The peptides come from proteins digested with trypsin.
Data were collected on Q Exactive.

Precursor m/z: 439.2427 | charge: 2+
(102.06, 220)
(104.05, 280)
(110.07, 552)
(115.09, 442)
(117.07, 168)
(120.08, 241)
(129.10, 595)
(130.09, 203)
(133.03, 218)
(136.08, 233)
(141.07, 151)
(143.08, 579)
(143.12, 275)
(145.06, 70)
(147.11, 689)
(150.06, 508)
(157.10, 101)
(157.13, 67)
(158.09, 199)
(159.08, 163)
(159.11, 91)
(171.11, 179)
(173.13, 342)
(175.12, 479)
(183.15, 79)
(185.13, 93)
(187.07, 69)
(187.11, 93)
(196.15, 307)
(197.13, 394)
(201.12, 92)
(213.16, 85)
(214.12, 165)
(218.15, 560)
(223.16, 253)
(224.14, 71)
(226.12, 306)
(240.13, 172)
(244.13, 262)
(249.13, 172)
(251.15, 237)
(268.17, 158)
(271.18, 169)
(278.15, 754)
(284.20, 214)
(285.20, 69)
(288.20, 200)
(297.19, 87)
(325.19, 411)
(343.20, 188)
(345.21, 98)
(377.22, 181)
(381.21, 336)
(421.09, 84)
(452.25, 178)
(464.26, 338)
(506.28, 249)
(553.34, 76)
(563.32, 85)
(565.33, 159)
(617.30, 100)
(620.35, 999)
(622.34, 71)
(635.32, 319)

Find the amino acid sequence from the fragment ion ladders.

A precursor at m/z 439.2427 with charge 2+ means a neutral mass of 876.471 Da.

y ladder as read from the C-terminus, with water plus a proton (19.018) as the base:
y1 147.11: +128.09 = K
y2 278.15: +131.04 = M
y3 377.22: +99.07 = V
y4 464.26: +87.04 = S
y5 563.32: +99.06 = V
y6 620.35: +57.03 = G
Remaining mass between the last y ion and MH+: 257.13 = a gap (could be A + W, or E + K, in either order)

Sequence with mass gaps: <257.13>GVSVMK.

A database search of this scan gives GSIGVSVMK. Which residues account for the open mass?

GSI accounts for the 257.13 gap (calc. 257.138).
Peptide mass: 876.474 Da (calculated).

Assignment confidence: 0.99
Fragment assignments: 104.05 immonium M, 117.07 a2, 129.10 y1-H2O, 130.09 y1-NH3, 145.06 b2, 147.11 y1, 226.12 int GVS-H2O, 240.13 b3-H2O, 244.13 int GVS, 278.15 y2, 343.20 int GVSV, 377.22 y3, 464.26 y4, 563.32 y5, 620.35 y6